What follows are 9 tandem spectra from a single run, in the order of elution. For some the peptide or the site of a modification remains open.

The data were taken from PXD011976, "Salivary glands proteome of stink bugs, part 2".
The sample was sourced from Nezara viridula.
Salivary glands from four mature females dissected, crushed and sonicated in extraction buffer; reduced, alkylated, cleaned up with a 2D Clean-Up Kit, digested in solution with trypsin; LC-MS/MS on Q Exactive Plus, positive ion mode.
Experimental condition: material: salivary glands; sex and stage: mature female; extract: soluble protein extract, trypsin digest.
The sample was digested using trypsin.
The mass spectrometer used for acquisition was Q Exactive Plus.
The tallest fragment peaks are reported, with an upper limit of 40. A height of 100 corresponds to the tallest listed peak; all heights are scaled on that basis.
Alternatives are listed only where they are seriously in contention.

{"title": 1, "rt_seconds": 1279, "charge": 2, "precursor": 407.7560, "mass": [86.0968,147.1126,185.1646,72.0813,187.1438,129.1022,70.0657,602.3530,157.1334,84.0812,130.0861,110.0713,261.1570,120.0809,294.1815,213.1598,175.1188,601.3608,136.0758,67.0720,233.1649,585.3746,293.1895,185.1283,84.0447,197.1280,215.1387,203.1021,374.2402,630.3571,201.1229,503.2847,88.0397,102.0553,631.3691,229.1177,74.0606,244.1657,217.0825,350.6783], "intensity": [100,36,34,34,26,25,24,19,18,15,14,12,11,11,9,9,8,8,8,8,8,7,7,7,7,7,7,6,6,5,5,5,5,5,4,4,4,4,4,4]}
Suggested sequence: VIVELNK (fairly confident, 90%)
Theoretical neutral mass: 813.4960 Da; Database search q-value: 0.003
Interpreted peaks:
- 72.0813: immonium V
- 84.0447: immonium E-H2O
- 84.0812: immonium K-NH3
- 86.0968: immonium L/I
- 102.0553: immonium E
- 129.1022: y1-H2O
- 130.0861: y1-NH3
- 147.1126: y1
- 185.1646: a2
- 201.1229: int. VE-CO
- 213.1598: b2
- 229.1177: int. VE
- 261.1570: y2
- 374.2402: y3
- 503.2847: y4
- 602.3530: y5

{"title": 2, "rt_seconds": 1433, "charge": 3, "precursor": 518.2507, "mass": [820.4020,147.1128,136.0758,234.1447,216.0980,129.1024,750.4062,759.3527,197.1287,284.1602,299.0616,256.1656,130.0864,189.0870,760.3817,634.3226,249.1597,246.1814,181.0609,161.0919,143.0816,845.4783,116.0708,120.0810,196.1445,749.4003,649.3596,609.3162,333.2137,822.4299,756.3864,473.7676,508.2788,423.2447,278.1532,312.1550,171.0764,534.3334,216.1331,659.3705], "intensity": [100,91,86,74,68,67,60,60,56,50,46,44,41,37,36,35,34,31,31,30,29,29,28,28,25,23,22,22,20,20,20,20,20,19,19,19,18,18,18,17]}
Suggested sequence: no reliable match

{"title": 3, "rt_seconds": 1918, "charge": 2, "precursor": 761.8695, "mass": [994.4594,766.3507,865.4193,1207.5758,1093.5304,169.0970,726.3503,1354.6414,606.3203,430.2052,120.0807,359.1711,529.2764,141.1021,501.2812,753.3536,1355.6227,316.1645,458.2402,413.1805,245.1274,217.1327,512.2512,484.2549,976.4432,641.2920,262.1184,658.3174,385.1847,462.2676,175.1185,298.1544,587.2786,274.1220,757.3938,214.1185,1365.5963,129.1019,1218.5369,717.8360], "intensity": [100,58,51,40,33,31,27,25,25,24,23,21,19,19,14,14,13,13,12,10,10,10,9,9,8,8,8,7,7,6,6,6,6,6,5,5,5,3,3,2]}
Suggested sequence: unidentified

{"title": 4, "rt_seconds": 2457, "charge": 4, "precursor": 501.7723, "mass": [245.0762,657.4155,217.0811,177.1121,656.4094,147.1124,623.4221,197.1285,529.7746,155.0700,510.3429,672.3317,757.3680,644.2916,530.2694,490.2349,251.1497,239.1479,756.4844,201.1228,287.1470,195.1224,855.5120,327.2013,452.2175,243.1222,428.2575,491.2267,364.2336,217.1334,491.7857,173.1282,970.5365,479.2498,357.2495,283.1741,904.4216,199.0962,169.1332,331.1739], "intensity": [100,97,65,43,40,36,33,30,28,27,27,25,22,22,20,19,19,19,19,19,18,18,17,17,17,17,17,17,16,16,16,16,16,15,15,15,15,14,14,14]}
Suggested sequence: QLEHPTTNLDTMIHLIK (fairly confident, 85%)
Theoretical neutral mass: 2003.0510 Da; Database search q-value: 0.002
Interpreted peaks:
- 147.1124: y1
- 364.2336: int. IHL
- 428.2575: y7++
- 452.2175: b8-H2O++
- 490.2349: b4-H2O
- 491.2267: b4-NH3
- 510.3429: y4
- 623.4221: y5
- 855.5120: y7
- 904.4216: b8-NH3
- 970.5365: y8

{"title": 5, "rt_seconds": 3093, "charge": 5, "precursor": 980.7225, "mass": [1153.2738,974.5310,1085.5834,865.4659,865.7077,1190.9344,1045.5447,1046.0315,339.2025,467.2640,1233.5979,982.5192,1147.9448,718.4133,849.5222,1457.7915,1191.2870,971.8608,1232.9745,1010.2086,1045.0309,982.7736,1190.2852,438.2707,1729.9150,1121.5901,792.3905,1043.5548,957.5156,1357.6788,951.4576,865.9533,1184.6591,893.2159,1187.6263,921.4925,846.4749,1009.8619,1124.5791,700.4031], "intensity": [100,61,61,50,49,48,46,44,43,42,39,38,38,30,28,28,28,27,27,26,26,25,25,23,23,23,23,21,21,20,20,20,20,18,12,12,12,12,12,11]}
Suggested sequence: unknown

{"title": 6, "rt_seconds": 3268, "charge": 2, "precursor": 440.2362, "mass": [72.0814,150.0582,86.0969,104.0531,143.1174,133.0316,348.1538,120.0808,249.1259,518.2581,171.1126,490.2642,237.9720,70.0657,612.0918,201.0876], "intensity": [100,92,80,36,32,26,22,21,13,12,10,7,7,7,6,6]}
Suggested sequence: FTVVPVSM (doubtful, 35%)
Interpreted peaks:
- 70.0657: immonium P
- 72.0814: immonium V
- 104.0531: immonium M
- 120.0808: immonium F
- 150.0582: y1
- 249.1259: b2

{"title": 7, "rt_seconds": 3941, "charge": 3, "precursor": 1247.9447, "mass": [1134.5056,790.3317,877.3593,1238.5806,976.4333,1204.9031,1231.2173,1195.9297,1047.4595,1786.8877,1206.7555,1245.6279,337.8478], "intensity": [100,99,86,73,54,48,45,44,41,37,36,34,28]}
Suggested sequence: EQSQQAVVDIDDLDNLATPESILLSAVSGEDAQDR (tentative, 60%)
Interpreted peaks:
- 790.3317: y7
- 877.3593: y8
- 976.4333: y9
- 1047.4595: y10
- 1134.5056: y11
- 1786.8877: y17

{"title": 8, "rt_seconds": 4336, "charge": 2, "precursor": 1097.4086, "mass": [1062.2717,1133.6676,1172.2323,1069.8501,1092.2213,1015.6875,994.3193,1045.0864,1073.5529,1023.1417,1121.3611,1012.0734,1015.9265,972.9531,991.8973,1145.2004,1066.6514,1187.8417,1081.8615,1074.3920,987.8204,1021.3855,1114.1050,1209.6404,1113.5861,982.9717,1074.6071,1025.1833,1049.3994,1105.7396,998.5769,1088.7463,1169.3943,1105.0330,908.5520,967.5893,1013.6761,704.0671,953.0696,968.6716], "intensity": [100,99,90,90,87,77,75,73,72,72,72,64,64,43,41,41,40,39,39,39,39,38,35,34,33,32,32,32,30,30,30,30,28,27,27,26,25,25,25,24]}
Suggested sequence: no confident match

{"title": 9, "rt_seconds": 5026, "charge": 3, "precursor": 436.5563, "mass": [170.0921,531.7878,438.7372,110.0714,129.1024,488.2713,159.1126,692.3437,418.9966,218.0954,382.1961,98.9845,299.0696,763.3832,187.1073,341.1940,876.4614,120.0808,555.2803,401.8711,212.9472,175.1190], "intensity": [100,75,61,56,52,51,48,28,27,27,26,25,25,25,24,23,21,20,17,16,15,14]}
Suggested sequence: unidentified